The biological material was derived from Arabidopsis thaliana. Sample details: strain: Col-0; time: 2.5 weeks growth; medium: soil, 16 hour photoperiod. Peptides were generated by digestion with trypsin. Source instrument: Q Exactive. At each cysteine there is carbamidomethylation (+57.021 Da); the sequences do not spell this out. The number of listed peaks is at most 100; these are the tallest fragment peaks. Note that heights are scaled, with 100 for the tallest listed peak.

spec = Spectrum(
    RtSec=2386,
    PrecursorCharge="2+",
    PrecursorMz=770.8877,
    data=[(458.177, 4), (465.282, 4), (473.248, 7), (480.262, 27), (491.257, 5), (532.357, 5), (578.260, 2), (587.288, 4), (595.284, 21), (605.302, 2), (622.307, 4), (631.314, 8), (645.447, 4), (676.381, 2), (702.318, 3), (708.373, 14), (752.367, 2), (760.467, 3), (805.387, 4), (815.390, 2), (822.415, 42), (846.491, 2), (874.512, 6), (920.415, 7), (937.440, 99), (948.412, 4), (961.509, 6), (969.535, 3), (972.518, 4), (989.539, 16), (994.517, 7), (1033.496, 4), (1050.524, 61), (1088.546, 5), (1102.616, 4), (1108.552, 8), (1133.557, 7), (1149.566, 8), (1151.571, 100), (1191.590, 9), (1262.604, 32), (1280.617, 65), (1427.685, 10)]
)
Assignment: LFQ(+0.98)TIDNLDYAAR
Match confidence: 99%
Precursor mass error: +2.5 ppm | Intensity explained: 80% | Cleavages seen: 9 of 12 | Measured neutral mass: 1539.761 Da | Stretches of unproven order: Y10-R13
Fragment annotation:
- 480.262: y4
- 595.284: y5
- 708.373: y6
- 822.415: y7
- 937.440: y8
- 1050.524: y9
- 1151.571: y10
- 1280.617: y11
- 1427.685: y12
- 491.257: b4
- 578.260: y5-NH3
- 805.387: y7-NH3
- 920.415: y8-NH3
- 1033.496: y9-NH3
- 1133.557: y10-H2O
- 1262.604: y11-H2O
- 473.248: b4-H2O
- 815.390: b7-H2O